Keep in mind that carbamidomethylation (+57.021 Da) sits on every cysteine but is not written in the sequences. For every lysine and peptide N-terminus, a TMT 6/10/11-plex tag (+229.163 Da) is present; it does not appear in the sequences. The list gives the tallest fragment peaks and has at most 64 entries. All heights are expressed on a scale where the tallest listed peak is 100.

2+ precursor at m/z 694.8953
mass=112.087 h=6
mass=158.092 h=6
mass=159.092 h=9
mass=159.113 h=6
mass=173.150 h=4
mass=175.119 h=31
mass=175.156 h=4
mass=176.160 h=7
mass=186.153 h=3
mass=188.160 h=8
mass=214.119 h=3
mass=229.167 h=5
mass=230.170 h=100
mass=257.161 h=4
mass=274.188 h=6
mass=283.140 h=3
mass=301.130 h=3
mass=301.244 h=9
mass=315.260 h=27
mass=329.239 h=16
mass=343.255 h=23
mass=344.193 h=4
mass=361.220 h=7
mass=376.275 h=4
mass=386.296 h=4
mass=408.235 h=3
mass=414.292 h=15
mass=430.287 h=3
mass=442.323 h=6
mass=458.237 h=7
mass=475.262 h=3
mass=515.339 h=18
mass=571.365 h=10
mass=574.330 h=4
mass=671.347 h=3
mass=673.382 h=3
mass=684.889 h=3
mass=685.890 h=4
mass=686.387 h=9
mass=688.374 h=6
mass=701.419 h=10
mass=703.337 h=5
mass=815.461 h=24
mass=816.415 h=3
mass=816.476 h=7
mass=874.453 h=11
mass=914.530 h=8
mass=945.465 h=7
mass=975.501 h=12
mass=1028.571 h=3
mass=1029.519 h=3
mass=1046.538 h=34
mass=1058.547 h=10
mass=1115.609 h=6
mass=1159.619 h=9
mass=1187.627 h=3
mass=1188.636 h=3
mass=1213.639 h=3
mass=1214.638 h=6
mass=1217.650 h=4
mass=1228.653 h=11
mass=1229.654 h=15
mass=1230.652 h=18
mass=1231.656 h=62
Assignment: IATWNVNSVR
Est. probability: 99%
Elemental formula: C59[13C]4H102N17[15N]O17 | Calculated monoisotopic mass: 1387.7775 Da | Precursor mass error: -1.0 ppm | Matched intensity: 62% | Cleavages seen: 9 of 9 | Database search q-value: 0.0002 | Species: Synechococcus elongatus | Observed mass: 1387.776 Da | Residues the ladder does not order: none
Assigned peaks:
- 112.09: immonium R-NH3
- 158.09: y1-NH3
- 159.09: immonium W
- 175.12: y1
- 214.12: internal NV
- 230.17: cleaved tag
- 257.16: y2-NH3
- 274.19: y2
- 301.13: internal WN
- 315.26: a1
- 343.26: b1
- 344.19: y3-NH3
- 361.22: y3
- 386.30: a2
- 414.29: b2
- 458.24: y4-NH3
- 475.26: y4
- 515.34: b3
- 574.33: y5
- 671.35: y6-NH3
- 685.89: prec-H2O^2
- 686.39: prec-NH3^2
- 688.37: y6
- 701.42: b4
- 815.46: b5
- 816.48: b5 isotope
- 874.45: y7
- 914.53: b6
- 975.50: y8
- 1028.57: b7
- 1029.52: y9-NH3
- 1046.54: y9
- 1115.61: b8

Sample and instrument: Biological source: Synechococcus elongatus PCC 7942 = FACHB-805. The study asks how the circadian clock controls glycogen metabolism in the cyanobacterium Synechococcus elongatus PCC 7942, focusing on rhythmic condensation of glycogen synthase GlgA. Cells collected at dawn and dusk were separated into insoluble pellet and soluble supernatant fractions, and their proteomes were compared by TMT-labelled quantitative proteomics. Sample conditions: strain: PCC 7942; time: dusk; extract: insoluble pellet fraction. Protease used: trypsin. The instrument in this experiment was Orbitrap Fusion Lumos; ions were fragmented by HCD.